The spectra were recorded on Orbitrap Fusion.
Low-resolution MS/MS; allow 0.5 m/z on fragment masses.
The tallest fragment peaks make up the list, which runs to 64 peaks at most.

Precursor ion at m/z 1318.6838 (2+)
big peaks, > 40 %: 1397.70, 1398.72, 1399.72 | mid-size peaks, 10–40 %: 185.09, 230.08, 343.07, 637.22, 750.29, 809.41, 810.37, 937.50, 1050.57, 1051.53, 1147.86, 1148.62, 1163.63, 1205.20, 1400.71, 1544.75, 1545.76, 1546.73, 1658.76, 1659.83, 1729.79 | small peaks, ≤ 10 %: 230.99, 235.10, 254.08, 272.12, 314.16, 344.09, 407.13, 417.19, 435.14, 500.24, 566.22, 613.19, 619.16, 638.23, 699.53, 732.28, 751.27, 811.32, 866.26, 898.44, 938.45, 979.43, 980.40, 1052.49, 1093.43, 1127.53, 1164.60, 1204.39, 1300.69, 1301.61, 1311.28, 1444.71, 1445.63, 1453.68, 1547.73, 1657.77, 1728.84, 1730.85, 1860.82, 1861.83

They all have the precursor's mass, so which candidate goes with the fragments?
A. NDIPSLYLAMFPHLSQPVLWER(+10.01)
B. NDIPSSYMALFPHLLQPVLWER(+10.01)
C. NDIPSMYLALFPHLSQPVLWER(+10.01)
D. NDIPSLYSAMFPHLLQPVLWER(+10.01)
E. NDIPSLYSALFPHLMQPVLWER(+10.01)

B: NDIPSSYMALFPHLLQPVLWER(+10.01). Matched ions (b and y): 11 for A, 19 for B, 11 for C, 16 for D and 10 for E.

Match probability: 99%
Peak annotations: 185.09 (y1) | 230.08 (b2) | 314.16 (y2) | 343.07 (b3) | 500.24 (y3) | 613.19 (y4) | 699.53 (y11^2) | 809.41 (y6) | 810.37 (y6+i) | 937.50 (y7) | 938.45 (y7+i) | 979.43 (b9) | 980.40 (b9+i) | 1050.57 (y8) | 1051.53 (y8+i) | 1147.86 (y19^2) | 1163.63 (y9) | 1164.60 (y9+i) | 1204.39 (y20^2) | 1300.69 (y10) | 1301.61 (y10+i) | 1397.70 (y11) | 1544.75 (y12) | 1657.77 (y13) | 1728.84 (y14)